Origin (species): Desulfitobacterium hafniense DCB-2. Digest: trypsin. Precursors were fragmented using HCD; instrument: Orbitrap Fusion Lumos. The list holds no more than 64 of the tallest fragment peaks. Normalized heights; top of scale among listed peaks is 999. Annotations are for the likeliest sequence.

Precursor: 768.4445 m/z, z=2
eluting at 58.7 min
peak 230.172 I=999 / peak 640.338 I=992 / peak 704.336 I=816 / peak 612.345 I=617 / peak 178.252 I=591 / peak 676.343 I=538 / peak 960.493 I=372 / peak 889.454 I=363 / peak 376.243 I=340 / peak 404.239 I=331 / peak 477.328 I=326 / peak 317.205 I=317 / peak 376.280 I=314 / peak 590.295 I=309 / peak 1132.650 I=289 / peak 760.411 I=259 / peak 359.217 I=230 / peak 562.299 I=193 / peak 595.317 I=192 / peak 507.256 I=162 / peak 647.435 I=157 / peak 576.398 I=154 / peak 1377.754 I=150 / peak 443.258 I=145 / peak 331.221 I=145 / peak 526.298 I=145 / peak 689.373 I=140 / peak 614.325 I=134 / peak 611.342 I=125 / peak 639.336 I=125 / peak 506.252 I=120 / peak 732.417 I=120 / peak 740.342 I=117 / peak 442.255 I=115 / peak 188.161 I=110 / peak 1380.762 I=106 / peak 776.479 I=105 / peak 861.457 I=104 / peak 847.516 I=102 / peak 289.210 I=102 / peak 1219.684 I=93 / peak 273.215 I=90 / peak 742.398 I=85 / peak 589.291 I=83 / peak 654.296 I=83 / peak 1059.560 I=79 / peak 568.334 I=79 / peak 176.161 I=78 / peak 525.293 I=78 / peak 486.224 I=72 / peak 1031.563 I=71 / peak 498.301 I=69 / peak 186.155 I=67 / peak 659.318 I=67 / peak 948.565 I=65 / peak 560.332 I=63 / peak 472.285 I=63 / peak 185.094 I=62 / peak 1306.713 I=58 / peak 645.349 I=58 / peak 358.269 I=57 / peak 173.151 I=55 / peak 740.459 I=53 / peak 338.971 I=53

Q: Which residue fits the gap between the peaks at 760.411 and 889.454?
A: Observed 129.043, residue mass 129.043, matched to glutamate (E).

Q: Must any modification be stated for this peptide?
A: Yes, report a TMT 6/10/11-plex tag on the N-terminus and a TMT 6/10/11-plex tag on K11.

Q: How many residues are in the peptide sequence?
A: Residues: 11.

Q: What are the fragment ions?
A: 376.280 [y1 +K(+229.16)]; 477.328 [y2 +T]; 576.398 [y3 +V]; 647.435 [y4 +A]; 776.479 [y5 +E]; 847.516 [y6 +A]; 948.565 [y7 +T]; 1132.650 [y9 +PS]; 1219.684 [y10 +S]; 317.205 [b1 +(+229.16)-S]; 404.239 [b2 +S]; 689.373 [b5 +PST]; 760.411 [b6 +A]; 889.454 [b7 +E]; 960.493 [b8 +A]; 1059.560 [b9 +V]; 358.269 [y1-H2O]; 742.398 [b6-H2O]; 289.210 [a1]; 376.243 [a2]; 732.417 [a6]; 861.457 [a7]; 1031.563 [a9]; 486.224 [int. PSTAE]; 230.172 [cleaved tag]

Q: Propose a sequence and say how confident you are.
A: (+229.16)-SSPSTAEAVTK(+229.16)
Reliability: firm, 99%
Not ruled out: nothing close